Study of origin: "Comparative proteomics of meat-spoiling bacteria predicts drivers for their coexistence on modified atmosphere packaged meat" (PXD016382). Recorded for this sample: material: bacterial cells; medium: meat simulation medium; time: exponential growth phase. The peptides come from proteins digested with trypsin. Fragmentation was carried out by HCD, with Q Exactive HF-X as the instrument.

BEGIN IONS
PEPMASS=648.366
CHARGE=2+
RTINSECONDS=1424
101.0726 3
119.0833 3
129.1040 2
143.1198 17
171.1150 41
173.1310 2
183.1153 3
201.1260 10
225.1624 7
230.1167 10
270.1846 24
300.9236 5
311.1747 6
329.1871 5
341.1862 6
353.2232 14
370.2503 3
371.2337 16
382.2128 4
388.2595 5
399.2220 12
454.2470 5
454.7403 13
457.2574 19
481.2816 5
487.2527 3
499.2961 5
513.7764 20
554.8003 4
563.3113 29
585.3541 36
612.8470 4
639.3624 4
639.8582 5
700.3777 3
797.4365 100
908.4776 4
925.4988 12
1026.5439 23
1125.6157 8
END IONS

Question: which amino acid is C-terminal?
Arginine [R].

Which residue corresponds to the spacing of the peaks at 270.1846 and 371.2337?
For a gap of 101.0491, the match is threonine (T), with residue mass 101.0477.

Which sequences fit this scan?
#1 AVVTQPDKPQGR [0.99]

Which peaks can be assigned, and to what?
  101.0726 imm(Q)
  143.1198 a2
  171.1150 b2
  173.1310 int VT-CO
  183.1153 int VT-H2O
  201.1260 int VT
  230.1167 int TQ
  270.1846 b3
  311.1747 int VTQ-H2O
  329.1871 int VTQ
  341.1862 int PDK
  353.2232 b4-H2O
  371.2337 b4
  399.2220 y7++
  454.2470 y8-H2O++
  454.7403 y8-NH3++
  457.2574 y4
  481.2816 b5-H2O
  499.2961 b5
  513.7764 y9++
  554.8003 y10-NH3++
  563.3113 y10++
  585.3541 y5
  612.8470 y11++
  639.3624 parent-H2O++
  639.8582 parent-NH3++
  700.3777 y6
  797.4365 y7
  908.4776 y8-NH3
  925.4988 y8
  1026.5439 y9
  1125.6157 y10

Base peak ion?
m/z 797.4365 = y7; the last 7 residues (PDKPQGR), charge 1+.

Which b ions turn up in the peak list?
b2, b3, b4 and b5.

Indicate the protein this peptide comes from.
Methionyl-tRNA formyltransferase (fmt, A0AB35FYJ5, Leuconostoc gelidum), residues 31 to 42 (other genes whose proteins hold it: 1).

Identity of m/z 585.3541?
Ion y5 is the peak at m/z 585.3541: the last 5 residues (KPQGR), charge 1+.